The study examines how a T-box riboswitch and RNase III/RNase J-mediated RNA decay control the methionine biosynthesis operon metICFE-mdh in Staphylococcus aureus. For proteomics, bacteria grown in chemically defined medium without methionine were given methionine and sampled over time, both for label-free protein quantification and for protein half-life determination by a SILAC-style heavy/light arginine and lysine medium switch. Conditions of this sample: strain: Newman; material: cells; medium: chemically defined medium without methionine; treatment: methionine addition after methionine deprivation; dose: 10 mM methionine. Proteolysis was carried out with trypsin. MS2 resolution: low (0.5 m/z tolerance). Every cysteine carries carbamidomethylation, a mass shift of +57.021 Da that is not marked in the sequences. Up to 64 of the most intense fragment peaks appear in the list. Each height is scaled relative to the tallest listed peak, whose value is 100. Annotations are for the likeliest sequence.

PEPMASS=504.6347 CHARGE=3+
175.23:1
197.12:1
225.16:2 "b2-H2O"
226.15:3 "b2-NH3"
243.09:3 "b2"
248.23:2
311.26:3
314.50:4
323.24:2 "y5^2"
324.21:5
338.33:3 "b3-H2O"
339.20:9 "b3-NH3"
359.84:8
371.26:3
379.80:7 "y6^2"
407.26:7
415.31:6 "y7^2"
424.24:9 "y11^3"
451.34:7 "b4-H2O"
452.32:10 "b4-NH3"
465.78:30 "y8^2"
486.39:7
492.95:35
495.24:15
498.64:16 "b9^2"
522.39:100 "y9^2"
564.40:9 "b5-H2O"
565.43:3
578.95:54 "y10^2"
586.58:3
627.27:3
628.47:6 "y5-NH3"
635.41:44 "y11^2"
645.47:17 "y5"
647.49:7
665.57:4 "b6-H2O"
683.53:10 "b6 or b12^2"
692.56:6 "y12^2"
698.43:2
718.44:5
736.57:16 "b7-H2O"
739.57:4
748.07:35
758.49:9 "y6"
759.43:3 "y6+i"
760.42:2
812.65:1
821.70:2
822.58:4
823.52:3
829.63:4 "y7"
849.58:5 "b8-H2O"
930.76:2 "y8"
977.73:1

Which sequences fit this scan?
QNLIITAIQQNKK
Confidence: 99%

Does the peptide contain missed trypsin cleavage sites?
Yes, 1: after K12.

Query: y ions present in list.
y5, y6, y7, y8, y9, y10, y11 and y12.

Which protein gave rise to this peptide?
DeoR family regulatory protein (NWMN_2213, A0A0H3KA23), residues 7 to 19.

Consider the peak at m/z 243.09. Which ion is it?
m/z: 243.09 | Ion: b2 | Description: the first 2 residues (QN), charge 1+